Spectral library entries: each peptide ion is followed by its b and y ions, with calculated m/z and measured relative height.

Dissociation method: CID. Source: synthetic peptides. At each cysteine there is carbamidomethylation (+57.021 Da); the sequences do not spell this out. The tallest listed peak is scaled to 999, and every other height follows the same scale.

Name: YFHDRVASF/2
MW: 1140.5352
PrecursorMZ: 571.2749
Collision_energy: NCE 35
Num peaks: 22
166.086 15 y1
253.118 95 y2
290.166 16 y5++
311.139 42 b2
324.155 16 y3
360.167 15 b5++
409.701 48 b6++
416.209 999 y7++
423.224 8 y4
445.219 243 b7++
448.198 88 b3
488.735 420 b8++
489.743 119 y8++
563.225 89 b4
579.325 70 y5
694.352 174 y6
719.326 37 b5
818.394 63 b6
831.411 241 y7
889.432 148 b7
976.464 20 b8
978.479 9 y8

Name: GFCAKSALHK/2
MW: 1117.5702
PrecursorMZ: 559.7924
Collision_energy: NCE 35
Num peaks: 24
205.097 110 b2
278.166 3 y5++
284.172 207 y2
326.150 3 b6++
342.214 14 y6++
361.668 19 b7++
365.128 427 b3
377.732 7 y7++
397.256 101 y3
418.210 27 b8++
436.165 185 b4
457.747 999 y8++
468.293 141 y4
486.740 560 b9++
531.282 149 y9++
555.325 45 y5
564.260 27 b5
651.292 101 b6
683.420 512 y6
722.329 128 b7
754.457 672 y7
835.413 786 b8
914.488 298 y8
972.472 821 b9

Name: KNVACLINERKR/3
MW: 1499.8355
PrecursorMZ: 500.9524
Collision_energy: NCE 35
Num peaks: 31
175.119 36 y1
230.161 13 y3++
243.145 6 b2
287.144 1 b5++
294.682 2 y4++
303.214 8 y2
342.214 10 b3
351.704 16 y5++
400.228 3 b7++
408.246 7 y6++
413.251 6 b4
457.250 9 b8++
459.315 14 y3
464.788 22 y7++
521.771 29 b9++
544.803 38 y8++
573.281 6 b5
580.322 207 y9++
588.358 4 y4
599.822 9 b10++
629.856 262 y10++
663.869 97 b11++
686.878 999 y11++
702.401 5 y5
799.449 3 b7
815.485 1 y6
913.492 1 b8
928.569 1 y7
1042.535 3 b9
1159.636 1 y9
1198.636 12 b10

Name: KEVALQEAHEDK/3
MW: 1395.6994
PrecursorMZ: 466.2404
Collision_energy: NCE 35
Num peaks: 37
129.576 1 b2++
131.574 1 y2++
147.113 75 y1
179.110 1 b3++
196.095 1 y3++
258.145 59 b2
262.140 313 y2
264.624 92 y4++
271.171 21 b5++
300.143 238 y5++
335.200 33 b6++
357.213 48 b3
364.664 47 y6++
391.182 150 y3
399.721 58 b7++
428.250 188 b4
428.693 188 y7++
435.240 8 b8++
485.235 109 y8++
503.769 115 b9++
520.754 184 y9++
528.241 299 y4
541.334 293 b5
568.291 331 b10++
570.288 434 y10++
599.278 273 y5
625.804 999 b11++
634.810 985 y11++
669.393 70 b6
728.321 370 y6
798.436 95 b7
856.380 86 y7
869.473 39 b8
969.464 30 y8
1006.532 3 b9
1040.501 35 y9
1139.569 1 y10